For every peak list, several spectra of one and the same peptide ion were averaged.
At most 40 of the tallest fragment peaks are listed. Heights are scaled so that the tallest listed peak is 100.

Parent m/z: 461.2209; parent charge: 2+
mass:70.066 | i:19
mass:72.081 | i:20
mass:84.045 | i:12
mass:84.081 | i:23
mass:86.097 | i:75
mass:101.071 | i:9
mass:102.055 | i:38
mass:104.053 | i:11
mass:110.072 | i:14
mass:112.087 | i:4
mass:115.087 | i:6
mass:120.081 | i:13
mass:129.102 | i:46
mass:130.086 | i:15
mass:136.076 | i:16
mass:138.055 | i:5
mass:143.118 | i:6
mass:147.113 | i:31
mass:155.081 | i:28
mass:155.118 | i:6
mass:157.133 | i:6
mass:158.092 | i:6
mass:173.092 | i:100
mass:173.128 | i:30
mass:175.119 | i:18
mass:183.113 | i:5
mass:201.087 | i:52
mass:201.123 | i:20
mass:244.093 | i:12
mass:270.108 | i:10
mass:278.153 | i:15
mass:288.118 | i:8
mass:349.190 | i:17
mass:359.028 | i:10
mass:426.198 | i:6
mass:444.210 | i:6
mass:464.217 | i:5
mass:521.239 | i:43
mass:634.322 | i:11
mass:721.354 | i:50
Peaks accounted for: {"173.092": "a2", "86.097": "imm(L/I)", "201.087": "b2", "721.354": "y7", "129.102": "y1-H2O", "521.239": "y5", "102.055": "imm(E)", "147.113": "y1", "173.128": "internal-SI-CO", "84.081": "imm(K-NH3)", "201.123": "internal-SI", "349.190": "y3", "130.086": "y1-NH3", "278.153": "y2", "244.093": "internal-GDA", "84.045": "imm(E-H2O)", "104.053": "imm(M)", "634.322": "y6", "270.108": "b3-H2O", "288.118": "b3", "464.217": "y4", "183.113": "internal-SI-H2O"}
Suggested sequence: AESIGDAMK (confidence 99%)
Modifications: none; Chemical formula: C37H64N10O15S; Matched intensity: 76%; Protein: PTS system N-acetylglucosamine-specific EIICBA component (nagE, P09323)

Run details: The sample analysed here came from Escherichia coli. Fragment ions were generated by HCD.